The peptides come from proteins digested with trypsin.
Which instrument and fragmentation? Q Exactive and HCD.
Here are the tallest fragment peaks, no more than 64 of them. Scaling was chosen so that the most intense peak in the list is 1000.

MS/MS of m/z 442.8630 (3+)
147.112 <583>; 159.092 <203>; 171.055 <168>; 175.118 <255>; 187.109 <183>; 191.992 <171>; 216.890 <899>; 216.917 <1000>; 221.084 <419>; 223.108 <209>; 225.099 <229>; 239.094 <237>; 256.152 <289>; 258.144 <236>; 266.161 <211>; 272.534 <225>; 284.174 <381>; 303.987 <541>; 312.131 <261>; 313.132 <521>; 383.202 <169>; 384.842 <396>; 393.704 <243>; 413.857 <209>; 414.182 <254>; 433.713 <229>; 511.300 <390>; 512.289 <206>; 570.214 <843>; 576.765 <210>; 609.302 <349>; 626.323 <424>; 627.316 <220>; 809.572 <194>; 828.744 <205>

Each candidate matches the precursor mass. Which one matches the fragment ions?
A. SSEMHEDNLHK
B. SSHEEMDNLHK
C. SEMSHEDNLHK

Answer: B
Compare the matched b and y ions: 6 for A, 8 for B and 5 for C.

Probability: 99%
Ions assigned: y1 = 147.11; y2 = 284.17; y4 = 511.30; y4++ = 256.15; y5 = 626.32; y9++ = 576.77; y9+++ = 384.84; b3 = 312.13; b5 = 570.21; y2-H2O = 266.16; y5-NH3 = 609.30